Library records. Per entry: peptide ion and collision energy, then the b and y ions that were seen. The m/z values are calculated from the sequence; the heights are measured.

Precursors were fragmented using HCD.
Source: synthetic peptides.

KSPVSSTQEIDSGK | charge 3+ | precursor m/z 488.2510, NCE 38
147.113	28	y(1)
157.097	5	b(3) 2+
204.134	33	y(2)
216.134	12	b(2)
250.147	2	b(5) 2+
291.166	100	y(3)
313.187	8	b(3)
344.187	2	b(7) 2+
406.193	85	y(4)
412.255	24	b(4)
499.287	11	b(5)
519.277	50	y(5)
586.320	12	b(6)
630.309	23	b(12) 2+
648.320	54	y(6)
687.367	6	b(7)
776.378	15	y(7)
815.426	5	b(8)
877.426	5	y(8)
944.468	2	b(9)
1051.490	3	y(10)

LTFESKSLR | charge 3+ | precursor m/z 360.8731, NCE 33
175.119	79	y(1)
215.139	18	b(2)
288.203	12	y(2)
295.685	14	y(5) 2+
360.206	20	y(6) 2+
375.235	46	y(3)
433.740	46	y(7) 2+
484.264	27	y(8) 2+
503.330	14	y(4)
590.362	100	y(5)
719.405	90	y(6)
866.473	10	y(7)

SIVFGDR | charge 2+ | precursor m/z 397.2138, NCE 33
175.119	31	y(1)
201.123	42	b(2)
290.146	1	y(2)
297.156	2	y(5) 2+
300.192	4	b(3)
347.167	22	y(3)
494.236	67	y(4)
593.304	100	y(5)

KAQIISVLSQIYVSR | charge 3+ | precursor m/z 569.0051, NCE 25
175.119	4	y(1)
262.151	10	y(2)
262.645	2	y(4) 2+
319.187	6	y(5) 2+
321.203	1	b(6) 2+
328.198	2	b(3)
361.219	18	y(3)
370.737	5	b(7) 2+
383.216	5	y(6) 2+
426.732	9	y(7) 2+
427.279	15	b(8) 2+
441.282	5	b(4)
470.795	12	b(9) 2+
483.274	4	y(8) 2+
524.283	100	y(4)
534.824	7	b(10) 2+
554.366	9	b(5)
591.366	7	b(11) 2+
637.367	54	y(5)
641.398	13	b(6)
740.466	61	b(7)
765.425	23	y(6)
852.457	40	y(7)
853.551	25	b(8)
940.583	7	b(9)
965.541	7	y(8)
1068.641	25	b(10)
1181.725	2	b(11)

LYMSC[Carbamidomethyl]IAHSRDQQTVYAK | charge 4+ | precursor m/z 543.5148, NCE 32
147.113	60	y(1)
218.150	19	y(2)
277.155	29	b(2)
381.213	25	y(3)
419.227	6	y(7) 2+
480.282	4	y(4)
554.791	10	y(9) 2+
559.611	19	y(14) 3+
588.621	52	y(15) 3+
598.307	26	y(10) 2+
632.301	100	y(16) 3+
666.836	36	y(11) 2+
686.656	41	y(17) 3+
702.355	75	y(12) 2+
758.897	39	y(13) 2+
838.912	31	y(14) 2+
882.428	66	y(15) 2+
947.949	5	y(16) 2+

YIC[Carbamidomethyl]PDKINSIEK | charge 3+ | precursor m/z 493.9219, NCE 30
147.113	30	y(1)
276.155	20	y(2)
277.155	23	b(2)
352.203	2	y(6) 2+
416.250	3	y(7) 2+
437.185	6	b(3)
473.764	7	y(8) 2+
476.271	8	y(4)
522.290	65	y(9) 2+
590.314	17	y(5)
602.306	100	y(10) 2+
602.805	81	b(10) 2+
658.848	8	y(11) 2+
703.398	16	y(6)
946.520	9	y(8)
1043.573	13	y(9)

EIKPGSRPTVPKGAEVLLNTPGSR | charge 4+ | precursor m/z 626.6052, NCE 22
175.119	2	y(1)
208.616	7	y(4) 2+
243.134	3	b(2)
259.140	5	y(5) 2+
371.229	3	b(3)
372.704	5	y(7) 2+
384.722	3	b(7) 2+
416.225	62	y(4)
429.246	5	y(8) 2+
516.623	7	b(15) 3+
517.273	27	y(5)
533.306	4	b(10) 2+
549.646	26	b(16) 3+
581.833	3	b(11) 2+
587.340	55	b(17) 3+
625.035	60	b(18) 3+
631.316	100	y(6)
645.880	5	b(12) 2+
663.049	12	b(19) 3+
696.732	17	b(20) 3+
711.731	49	y(21) 3+
744.400	44	y(7)
754.429	13	y(22) 3+
823.965	6	b(16) 2+
857.484	20	y(8)
880.507	7	b(17) 2+

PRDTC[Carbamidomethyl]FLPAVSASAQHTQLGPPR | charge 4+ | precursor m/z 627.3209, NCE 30
175.119	11	y(1)
315.637	10	b(5) 2+
369.224	12	y(3)
389.171	18	b(6) 2+
426.246	16	y(4)
445.713	6	b(7) 2+
494.239	9	b(8) 2+
539.622	22	y(16) 3+
552.799	7	y(10) 2+
596.315	20	y(11) 2+
622.808	8	b(11) 2+
630.266	21	b(5)
631.834	11	y(12) 2+
675.350	56	y(13) 2+
724.884	39	y(14) 2+
760.402	33	y(15) 2+
768.436	16	y(7)
777.335	55	b(6)
808.929	100	y(16) 2+
890.419	49	b(7)
905.495	16	y(8)
1191.623	12	y(11)

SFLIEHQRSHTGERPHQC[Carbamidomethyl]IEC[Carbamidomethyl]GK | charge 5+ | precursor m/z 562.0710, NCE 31
147.113	12	y(1)
204.134	15	y(2)
235.108	71	b(2)
348.192	15	b(3)
364.165	26	y(3)
447.694	4	y(7) 2+
493.208	14	y(4)
508.251	4	b(13) 3+
524.573	8	y(13) 3+
560.285	5	b(14) 3+
599.270	5	y(15) 3+
606.292	8	y(5)
638.322	10	b(16) 3+
642.800	4	y(10) 2+
651.304	12	y(16) 3+
693.990	30	y(17) 3+
734.352	10	b(18) 3+
735.832	13	y(12) 2+
739.676	49	y(18) 3+
766.322	9	y(6)
782.691	100	y(19) 3+
786.356	23	y(13) 2+
820.385	21	y(20) 3+
898.402	4	y(15) 2+

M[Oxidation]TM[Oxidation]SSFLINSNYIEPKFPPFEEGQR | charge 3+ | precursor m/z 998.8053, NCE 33
175.119	8	y(1)
249.090	28	b(2)
360.199	11	y(3)
396.126	15	b(3)
480.233	14	y(8) 2+
483.158	5	b(4)
489.242	8	y(4)
618.284	4	y(5)
666.341	9	y(11) 2+
787.404	3	y(13) 2+
830.342	4	b(7)
862.405	15	y(7)
925.957	6	y(15) 2+
959.458	100	y(8)
969.473	10	y(16) 2+
1018.479	4	b(17) 2+
1026.495	23	y(17) 2+
1083.037	17	y(18) 2+
1106.526	23	y(9)
1139.579	10	y(19) 2+
1213.113	10	y(20) 2+
1234.621	7	y(10)
1256.629	6	y(21) 2+
1300.145	5	y(22) 2+
1331.674	65	y(11)
1460.717	18	y(12)
1573.801	10	y(13)
1736.864	4	y(14)

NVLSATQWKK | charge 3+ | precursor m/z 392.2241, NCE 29
147.113	38	y(1)
214.119	35	b(2)
275.208	30	y(2)
327.203	3	b(3)
345.700	33	y(5) 2+
381.219	51	y(6) 2+
424.735	100	y(7) 2+
461.287	44	y(3)
481.277	28	y(8) 2+
589.346	22	y(4)
690.393	59	y(5)
761.430	56	y(6)
848.462	92	y(7)

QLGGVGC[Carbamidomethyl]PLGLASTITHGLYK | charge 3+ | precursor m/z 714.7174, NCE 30
147.113	21	y(1)
242.150	27	b(2)
299.171	5	b(3)
310.176	12	y(2)
480.282	10	y(4)
510.280	12	y(9) 2+
512.283	8	b(6)
545.798	12	y(10) 2+
617.341	7	y(5)
630.851	17	y(12) 2+
672.313	10	b(7)
718.388	29	y(6)
735.919	100	y(14) 2+
815.935	14	y(15) 2+
831.472	14	y(7)
844.445	58	y(16) 2+
860.446	9	b(18) 2+
893.980	7	y(17) 2+
922.490	20	y(18) 2+
932.520	21	y(8)
939.472	11	b(10)
951.001	54	y(19) 2+
1019.552	39	y(9)
1090.589	36	y(10)
1203.673	8	y(11)
1260.695	28	y(12)
1470.832	19	y(14)

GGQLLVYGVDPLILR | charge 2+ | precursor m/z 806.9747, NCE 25
115.050	1	b(2)
175.119	3	y(1)
243.109	20	b(3)
288.203	8	y(2)
356.193	27	b(4)
401.287	3	y(3)
469.277	46	b(5)
514.371	1	y(4)
568.345	50	b(6)
572.840	1	y(10) 2+
611.424	30	y(5)
629.382	1	y(11) 2+
685.924	2	y(12) 2+
726.451	21	y(6)
731.409	23	b(7)
749.953	1	y(13) 2+
788.430	8	b(8)
825.519	13	y(7)
882.541	71	y(8)
887.499	9	b(9)
1002.525	2	b(10)
1045.604	100	y(9)
1144.672	52	y(10)
1212.662	1	b(12)
1257.757	18	y(11)
1325.746	2	b(13)
1370.841	2	y(12)
1438.830	1	b(14)